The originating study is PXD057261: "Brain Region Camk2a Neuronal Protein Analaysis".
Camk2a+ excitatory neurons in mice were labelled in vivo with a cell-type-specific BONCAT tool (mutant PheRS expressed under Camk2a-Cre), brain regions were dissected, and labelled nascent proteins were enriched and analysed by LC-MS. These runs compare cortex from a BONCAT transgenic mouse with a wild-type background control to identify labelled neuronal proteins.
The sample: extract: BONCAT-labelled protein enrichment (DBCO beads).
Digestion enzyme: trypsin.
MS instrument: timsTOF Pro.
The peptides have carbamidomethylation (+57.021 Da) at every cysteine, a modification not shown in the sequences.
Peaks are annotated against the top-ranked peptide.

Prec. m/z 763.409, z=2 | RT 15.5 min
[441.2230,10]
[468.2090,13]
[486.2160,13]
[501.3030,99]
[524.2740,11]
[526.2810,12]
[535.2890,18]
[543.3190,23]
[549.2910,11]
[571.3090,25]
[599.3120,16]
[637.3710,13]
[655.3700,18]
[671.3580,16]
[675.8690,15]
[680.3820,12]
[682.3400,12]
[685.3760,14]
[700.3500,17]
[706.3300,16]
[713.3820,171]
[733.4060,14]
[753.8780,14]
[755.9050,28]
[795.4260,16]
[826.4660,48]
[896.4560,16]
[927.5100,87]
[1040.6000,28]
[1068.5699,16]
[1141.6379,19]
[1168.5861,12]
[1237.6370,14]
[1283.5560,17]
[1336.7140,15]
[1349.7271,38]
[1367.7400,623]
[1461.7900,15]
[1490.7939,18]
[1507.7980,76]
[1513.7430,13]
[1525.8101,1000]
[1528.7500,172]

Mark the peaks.
501.3030 = y4; 713.3820 = y6; 826.4660 = y7; 927.5100 = y8; 1040.6000 = y9; 1141.6379 = y10; 1367.7400 = y12; 486.2160 = b5; 700.3500 = b7; 1349.7271 = y12-H2O; 468.2090 = b5-H2O; 682.3400 = b7-H2O; 795.4260 = b8-H2O; 1525.8101 = precursor; 655.3700 = internal PETLTL

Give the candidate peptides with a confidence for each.
1) SAPETLTLPDPEKK (99%)

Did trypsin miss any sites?
Yes, 1; the enzyme did not cut after K13.

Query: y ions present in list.
y4, y6, y7, y8, y9, y10 and y12.

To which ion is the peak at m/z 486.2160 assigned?
At m/z 486.2160 the ion is b5, which denotes the first 5 residues (SAPET), charge 1+.